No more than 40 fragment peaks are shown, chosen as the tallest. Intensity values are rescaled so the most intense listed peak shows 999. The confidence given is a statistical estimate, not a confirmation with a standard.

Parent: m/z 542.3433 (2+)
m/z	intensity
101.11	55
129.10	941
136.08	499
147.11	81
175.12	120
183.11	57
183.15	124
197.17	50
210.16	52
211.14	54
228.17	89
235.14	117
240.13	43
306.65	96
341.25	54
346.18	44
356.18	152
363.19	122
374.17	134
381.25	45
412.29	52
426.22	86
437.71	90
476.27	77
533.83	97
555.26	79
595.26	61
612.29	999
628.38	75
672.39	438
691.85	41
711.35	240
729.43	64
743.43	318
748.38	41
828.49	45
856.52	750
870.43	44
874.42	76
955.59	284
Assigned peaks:
a1 101.11
y1-H2O 129.10
y1 147.11
b2-H2O 210.16
b2-NH3 211.14
b2 228.17
b3 341.25
y3 363.19
int(VIAP) 381.25
b4 412.29
y4 476.27
p-NH3++ 533.83
y6 672.39
y7 743.43
y8 856.52
y9 955.59
Candidate peptides:
1. KVIAPVISEK: 99%
Precursor mass error: +1.9 ppm; Bonds covered: 7 of 9; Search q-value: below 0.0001; Order not fixed by the main ion series: P5-V6, S8-E9

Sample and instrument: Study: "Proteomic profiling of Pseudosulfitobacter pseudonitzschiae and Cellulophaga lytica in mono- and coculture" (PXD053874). The study covers Cellulophaga lytica and Pseudosulfitobacter pseudonitzschiae. Conditions of this sample: material: cells from agar colonies; medium: RMAR agar (1.2% agar). The digesting enzyme was trypsin. Run on Orbitrap Exploris 480, fragmented with HCD.